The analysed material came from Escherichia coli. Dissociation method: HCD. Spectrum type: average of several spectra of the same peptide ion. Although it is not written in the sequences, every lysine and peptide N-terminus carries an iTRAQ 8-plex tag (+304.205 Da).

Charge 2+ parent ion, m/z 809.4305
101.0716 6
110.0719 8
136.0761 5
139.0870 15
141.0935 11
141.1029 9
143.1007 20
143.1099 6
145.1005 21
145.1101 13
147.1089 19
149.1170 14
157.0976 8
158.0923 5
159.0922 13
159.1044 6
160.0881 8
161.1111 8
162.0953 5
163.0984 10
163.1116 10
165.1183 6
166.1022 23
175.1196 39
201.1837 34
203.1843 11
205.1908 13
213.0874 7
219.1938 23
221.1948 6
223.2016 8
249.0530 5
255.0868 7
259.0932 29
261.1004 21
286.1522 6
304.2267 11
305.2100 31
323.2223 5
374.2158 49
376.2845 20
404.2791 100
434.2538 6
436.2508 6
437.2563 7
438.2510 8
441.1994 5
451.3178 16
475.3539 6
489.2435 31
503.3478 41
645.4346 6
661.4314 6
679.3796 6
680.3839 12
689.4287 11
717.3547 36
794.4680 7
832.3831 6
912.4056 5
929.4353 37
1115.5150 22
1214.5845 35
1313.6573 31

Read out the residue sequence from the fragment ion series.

The precursor, m/z 809.4305 with charge state 2+, has neutral mass 1616.846 Da.

Reading the y ions from the C-terminus, with water plus a proton (19.018) as the start:
y1 175.1196: +156.1018 = R
y3 374.2158: +199.0962 = a gap that could be A + Q
y4 489.2435: +115.0277 = D
y6 717.3547: +228.1112 = a gap that could be D + L/I, or E + V, or M + P
y7 832.3831: +115.0284 = D
y8 929.4353: +97.0522 = P
y9 1115.5150: +186.0797 = W
y10 1214.5845: +99.0695 = V
From the last y ion up to MH+: 403.27 = V with the terminal +304.21

b ladder, starting at 1.007 for a proton, read from the N-terminus:
b1 404.2791: +403.2718 = V with the terminal +304.21
b2 503.3478: +99.0687 = V
b3 689.4287: +186.0809 = W

Combined: VVWPD[228.1112 Da]D[199.0962 Da]R. These steps give only the mass of each gap.

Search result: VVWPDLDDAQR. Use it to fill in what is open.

LD accounts for the 228.1112 gap (calc. 228.111).
AQ accounts for the 199.0962 gap (calc. 199.096).
Calculated mass 1616.847 Da; observed 1616.846 Da.

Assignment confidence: 0.99
Labelled peaks:
immonium Q 101.0716
y1-NH3+ 158.0923
immonium W 159.0922
y1+ 175.1196
PD internal 213.0874
y2-NH3+ 286.1522
tag ion 305.2100
y3+ 374.2158
a1+ 376.2845
b1+ 404.2791
PDLD internal 441.1994
a2+ 475.3539
y4+ 489.2435
b2+ 503.3478
a3+ 661.4314
b3+ 689.4287
y6+ 717.3547
y7+ 832.3831
y8-NH3+ 912.4056
y8+ 929.4353
y9+ 1115.5150
y10+ 1214.5845